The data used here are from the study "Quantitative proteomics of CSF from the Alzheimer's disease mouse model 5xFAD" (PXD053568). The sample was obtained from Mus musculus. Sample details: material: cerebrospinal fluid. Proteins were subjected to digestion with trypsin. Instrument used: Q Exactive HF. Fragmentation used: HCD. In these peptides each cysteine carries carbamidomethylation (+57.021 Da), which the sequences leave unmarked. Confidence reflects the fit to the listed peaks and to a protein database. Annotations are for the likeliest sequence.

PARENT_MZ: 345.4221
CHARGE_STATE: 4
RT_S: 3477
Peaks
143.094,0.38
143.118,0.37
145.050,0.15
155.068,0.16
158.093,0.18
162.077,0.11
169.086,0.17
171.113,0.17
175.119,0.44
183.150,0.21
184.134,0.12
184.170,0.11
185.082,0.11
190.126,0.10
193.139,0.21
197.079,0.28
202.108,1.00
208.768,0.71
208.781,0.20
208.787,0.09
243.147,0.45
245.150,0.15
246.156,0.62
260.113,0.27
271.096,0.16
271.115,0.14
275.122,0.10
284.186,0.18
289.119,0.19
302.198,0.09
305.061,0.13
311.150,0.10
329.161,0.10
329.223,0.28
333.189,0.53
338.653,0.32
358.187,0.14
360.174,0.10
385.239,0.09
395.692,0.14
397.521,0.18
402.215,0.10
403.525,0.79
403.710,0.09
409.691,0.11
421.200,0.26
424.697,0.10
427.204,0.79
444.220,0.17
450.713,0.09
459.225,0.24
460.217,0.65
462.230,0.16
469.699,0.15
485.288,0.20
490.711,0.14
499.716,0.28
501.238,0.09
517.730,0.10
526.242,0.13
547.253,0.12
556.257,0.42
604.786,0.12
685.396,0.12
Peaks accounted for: 143.118 a2; 158.093 y1-NH3; 171.113 b2; 175.119 y1; 246.156 y2; 333.189 y3; 444.220 y4-H2O; 462.230 y4; 490.711 y9-H2O++; 499.716 y9++; 547.253 y10-H2O++; 556.257 y10++; 604.786 y11++
Best match: VAPLGAELQESAR with a calcium ion in place of two protons (+37.947 Da) (unlocalised)
Confidence: 90%
Species: Mus musculus
Measured neutral mass: 1377.659 Da